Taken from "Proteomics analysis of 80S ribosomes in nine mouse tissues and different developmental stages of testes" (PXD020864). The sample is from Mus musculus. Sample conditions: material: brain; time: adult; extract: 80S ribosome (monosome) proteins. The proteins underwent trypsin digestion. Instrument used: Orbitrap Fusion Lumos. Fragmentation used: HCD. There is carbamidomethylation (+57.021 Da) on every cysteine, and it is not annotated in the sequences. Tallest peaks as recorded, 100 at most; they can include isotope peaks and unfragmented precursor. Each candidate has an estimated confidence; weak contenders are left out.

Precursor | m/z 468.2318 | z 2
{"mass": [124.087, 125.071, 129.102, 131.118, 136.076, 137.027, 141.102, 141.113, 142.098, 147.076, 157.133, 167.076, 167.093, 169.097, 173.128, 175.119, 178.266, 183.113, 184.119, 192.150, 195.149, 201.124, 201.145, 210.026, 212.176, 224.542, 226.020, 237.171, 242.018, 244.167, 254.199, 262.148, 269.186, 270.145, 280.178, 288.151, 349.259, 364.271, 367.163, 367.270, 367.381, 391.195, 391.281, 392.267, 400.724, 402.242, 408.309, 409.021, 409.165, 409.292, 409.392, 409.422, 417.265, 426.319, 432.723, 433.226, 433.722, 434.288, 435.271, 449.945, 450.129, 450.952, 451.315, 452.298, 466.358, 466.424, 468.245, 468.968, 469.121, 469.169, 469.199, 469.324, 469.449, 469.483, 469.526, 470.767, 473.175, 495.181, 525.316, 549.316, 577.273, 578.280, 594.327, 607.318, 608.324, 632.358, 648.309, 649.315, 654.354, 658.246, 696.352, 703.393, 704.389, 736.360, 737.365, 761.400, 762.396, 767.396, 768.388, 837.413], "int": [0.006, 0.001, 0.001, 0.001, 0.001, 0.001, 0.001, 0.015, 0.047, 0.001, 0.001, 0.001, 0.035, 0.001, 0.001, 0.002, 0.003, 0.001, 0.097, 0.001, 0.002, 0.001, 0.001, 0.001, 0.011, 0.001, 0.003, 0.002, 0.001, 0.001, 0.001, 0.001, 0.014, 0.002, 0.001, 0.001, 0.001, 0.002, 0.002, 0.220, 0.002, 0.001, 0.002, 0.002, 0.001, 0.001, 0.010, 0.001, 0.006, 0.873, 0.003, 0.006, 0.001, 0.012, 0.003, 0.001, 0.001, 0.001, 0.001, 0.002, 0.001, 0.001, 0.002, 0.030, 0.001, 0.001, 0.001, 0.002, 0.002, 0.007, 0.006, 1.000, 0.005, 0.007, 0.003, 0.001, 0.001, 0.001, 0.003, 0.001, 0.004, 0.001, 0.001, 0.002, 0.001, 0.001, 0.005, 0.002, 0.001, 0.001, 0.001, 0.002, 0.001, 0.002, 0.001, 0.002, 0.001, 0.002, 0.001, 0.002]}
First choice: SSLAWESR [uncertain]
Peak assignments: 175.119 [y1]; 262.148 [y2]; 391.195 [y3]; 577.273 [y4]; 648.309 [y5]; 761.400 [y6]; 288.151 [b3]; 270.145 [b3-H2O]; 147.076 [a2]; 578.280 [y4 M+1]; 649.315 [y5 M+1]; 762.396 [y6 M+1]